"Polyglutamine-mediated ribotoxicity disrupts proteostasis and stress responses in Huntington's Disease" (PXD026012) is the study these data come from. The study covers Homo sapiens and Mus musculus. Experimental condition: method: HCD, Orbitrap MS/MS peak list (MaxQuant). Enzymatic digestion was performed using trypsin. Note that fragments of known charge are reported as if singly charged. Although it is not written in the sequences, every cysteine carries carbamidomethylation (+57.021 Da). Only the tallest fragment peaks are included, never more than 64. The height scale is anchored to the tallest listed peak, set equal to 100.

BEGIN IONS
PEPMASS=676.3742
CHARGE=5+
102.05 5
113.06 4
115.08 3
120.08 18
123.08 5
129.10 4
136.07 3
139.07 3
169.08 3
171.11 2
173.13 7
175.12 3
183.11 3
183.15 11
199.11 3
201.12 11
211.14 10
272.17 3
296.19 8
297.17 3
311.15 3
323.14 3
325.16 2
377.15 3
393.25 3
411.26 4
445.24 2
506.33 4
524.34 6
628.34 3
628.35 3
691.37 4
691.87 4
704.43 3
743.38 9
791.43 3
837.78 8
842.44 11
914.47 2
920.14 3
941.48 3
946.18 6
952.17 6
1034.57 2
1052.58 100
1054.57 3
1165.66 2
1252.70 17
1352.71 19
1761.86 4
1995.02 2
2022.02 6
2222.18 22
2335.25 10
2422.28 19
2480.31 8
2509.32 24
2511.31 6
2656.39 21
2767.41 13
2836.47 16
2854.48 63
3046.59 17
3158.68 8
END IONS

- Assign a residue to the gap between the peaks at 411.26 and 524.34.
  Difference 113.08, in line with leucine or isoleucine (L/I) (residue mass 113.08).

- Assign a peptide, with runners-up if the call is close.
  ISLPLPTFSSLNLRETNLESLPLVDTHSKR
P(correct): 0.99

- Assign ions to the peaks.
  175.12 -> y(1), 628.35 -> y(5), 743.38 -> y(6), 842.44 -> y(7), 1052.58 -> y(9), 1165.66 -> y(10), 1252.70 -> y(11), 691.37 -> y(12)^2+, 1054.57 -> y(18)^2+, 2222.18 -> y(19), 2335.25 -> y(20), 2422.28 -> y(21), 2509.32 -> y(22), 2656.39 -> y(23), 2854.48 -> y(25), 952.17 -> y(25)^3+, 201.12 -> b(2), 411.26 -> b(4), 524.34 -> b(5), 1034.57 -> y(9)-H2O, 2836.47 -> y(25)-H2O, 3046.59 -> y(27)-H2O, 183.11 -> b(2)-H2O, 296.19 -> b(3)-H2O, 393.25 -> b(4)-H2O, 506.33 -> b(5)-H2O, 704.43 -> b(7)-H2O, 173.13 -> a(2), 171.11 -> int. PT-CO, 183.15 -> int. LP-CO, 199.11 -> int. PT, 211.14 -> int. LP, 102.05 -> immonium E, 120.08 -> immonium F

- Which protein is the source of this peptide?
  Vimentin (Vim, P20152, Mus musculus), residues 411 to 440.

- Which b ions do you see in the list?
  b2, b4 and b5.